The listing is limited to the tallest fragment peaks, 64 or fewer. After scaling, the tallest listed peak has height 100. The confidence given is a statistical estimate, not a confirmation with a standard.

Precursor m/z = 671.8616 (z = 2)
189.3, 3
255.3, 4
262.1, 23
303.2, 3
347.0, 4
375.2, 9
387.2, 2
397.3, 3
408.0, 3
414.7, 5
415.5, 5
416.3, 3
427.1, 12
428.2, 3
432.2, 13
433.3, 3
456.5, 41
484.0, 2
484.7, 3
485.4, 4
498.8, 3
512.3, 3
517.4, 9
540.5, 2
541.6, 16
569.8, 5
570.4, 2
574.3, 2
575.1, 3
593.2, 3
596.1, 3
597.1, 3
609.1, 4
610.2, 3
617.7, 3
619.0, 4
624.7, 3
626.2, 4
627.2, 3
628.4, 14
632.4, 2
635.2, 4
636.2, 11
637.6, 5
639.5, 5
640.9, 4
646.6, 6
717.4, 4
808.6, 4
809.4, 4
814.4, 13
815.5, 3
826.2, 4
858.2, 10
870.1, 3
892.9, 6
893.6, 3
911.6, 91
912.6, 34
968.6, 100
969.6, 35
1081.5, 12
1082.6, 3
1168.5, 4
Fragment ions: {"b2": 262.1, "y2": 303.2, "b3": 375.2, "b4": 432.2, "b4 iso1": 433.3, "y8^2": 456.5, "y4": 517.4, "y10^2": 541.6, "b6": 626.2, "y5-18": 628.4, "y5": 646.6, "y6": 717.4, "y7": 814.4, "y7 iso1": 815.5, "y8-18": 893.6, "y8": 911.6, "y8 iso1": 912.6, "y9": 968.6, "y9 iso1": 969.6, "y10": 1081.5, "y10 iso1": 1082.6, "b11": 1168.5}
ID: (+57.02)-FGIGPPAETIQR (prob. 0.80)
Neutral mass: 1341.709 Da

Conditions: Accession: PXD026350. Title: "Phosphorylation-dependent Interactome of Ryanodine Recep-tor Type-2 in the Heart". Origin (species): Mus musculus. Sample conditions: material: heart ventricle lysate; treatment: anti-RyR2 antibody. Cleaved with trypsin. Mass spectrometer LTQ Orbitrap Discovery, fragmentation CID. The fragment scans are low resolution (about ±0.5 m/z).